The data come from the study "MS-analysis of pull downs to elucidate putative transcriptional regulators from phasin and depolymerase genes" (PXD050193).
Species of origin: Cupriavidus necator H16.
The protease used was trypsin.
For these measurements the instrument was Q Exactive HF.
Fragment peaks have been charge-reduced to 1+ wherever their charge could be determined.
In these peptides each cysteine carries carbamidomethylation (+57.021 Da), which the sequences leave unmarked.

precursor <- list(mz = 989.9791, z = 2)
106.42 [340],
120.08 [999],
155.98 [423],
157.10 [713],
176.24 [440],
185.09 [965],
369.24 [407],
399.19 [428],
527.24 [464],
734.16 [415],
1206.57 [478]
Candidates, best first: {"(ac)-AAVDAGFVPNDYQVGQTGK": "low"}
Measured neutral mass: 1977.944 Da
Peak annotations:
120.08 Imm-F
157.10 a(2)
185.09 b(2)
399.19 b(4)
527.24 b(6)
1206.57 y(11)